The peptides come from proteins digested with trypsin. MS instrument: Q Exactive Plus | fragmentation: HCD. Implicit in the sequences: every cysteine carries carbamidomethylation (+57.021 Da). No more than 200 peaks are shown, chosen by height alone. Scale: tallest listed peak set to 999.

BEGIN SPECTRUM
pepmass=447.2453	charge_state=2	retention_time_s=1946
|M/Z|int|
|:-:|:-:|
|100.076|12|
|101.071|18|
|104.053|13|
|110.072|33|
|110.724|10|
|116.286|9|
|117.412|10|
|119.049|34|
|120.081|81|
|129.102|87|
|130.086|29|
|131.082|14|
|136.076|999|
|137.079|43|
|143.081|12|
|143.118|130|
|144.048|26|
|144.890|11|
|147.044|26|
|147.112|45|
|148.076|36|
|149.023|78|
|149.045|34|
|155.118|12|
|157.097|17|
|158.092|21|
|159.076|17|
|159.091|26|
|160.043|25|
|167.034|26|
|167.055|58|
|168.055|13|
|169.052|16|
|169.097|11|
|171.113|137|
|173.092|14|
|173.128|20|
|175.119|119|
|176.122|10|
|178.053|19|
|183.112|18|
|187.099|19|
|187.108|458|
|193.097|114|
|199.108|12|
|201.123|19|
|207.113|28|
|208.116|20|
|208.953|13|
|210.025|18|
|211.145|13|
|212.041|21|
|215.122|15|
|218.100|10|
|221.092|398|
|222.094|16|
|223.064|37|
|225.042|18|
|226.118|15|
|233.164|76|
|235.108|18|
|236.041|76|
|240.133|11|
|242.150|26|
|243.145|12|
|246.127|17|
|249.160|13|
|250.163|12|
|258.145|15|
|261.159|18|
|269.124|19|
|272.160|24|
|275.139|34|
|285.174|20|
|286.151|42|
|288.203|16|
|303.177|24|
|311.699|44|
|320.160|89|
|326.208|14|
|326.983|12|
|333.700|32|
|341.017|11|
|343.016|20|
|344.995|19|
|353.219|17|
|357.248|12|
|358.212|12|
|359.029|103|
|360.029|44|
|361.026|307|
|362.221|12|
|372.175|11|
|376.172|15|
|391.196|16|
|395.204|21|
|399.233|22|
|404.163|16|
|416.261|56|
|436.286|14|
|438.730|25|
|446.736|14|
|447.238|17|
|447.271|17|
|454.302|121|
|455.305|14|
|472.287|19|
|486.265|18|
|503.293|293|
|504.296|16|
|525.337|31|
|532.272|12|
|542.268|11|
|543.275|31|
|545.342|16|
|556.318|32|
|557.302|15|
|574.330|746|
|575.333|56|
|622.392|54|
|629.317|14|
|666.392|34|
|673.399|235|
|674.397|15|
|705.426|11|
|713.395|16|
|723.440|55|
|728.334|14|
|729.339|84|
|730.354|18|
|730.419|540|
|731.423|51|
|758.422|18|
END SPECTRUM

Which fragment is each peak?
y1 175.119
y2 303.177
y3 416.261
y4 503.293
y5 574.330
y6 673.399
y7 730.419
b2 221.092
b3 320.160
b4 391.196
y1-NH3 158.092
y2-NH3 286.151
y3-NH3 399.233
y4-NH3 486.265
y4-H2O 2+ 243.145
y5-H2O 556.318
y5-NH3 557.302
y7-NH3 713.395
a2 193.097
p-NH3 2+ 438.730
internal-GV-CO 129.102
internal-AS-CO 131.082
internal-VA-CO 143.118
internal-GV 157.097
internal-AS 159.076
internal-VA 171.113
internal-SL-CO 173.128
internal-SL-H2O 183.112
internal-SL 201.123
internal-VAS-H2O 240.133
internal-LQ 242.150
internal-VAS 258.145
internal-ASL 272.160
imm Q 101.071
imm Y 136.076
imm Y 13C 137.079
y1 13C 176.122
b2 13C 222.094
y4 13C 504.296
y5 13C 575.333
y6 13C 674.397
y7 13C 731.423

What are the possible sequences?
YGVASLQR, confident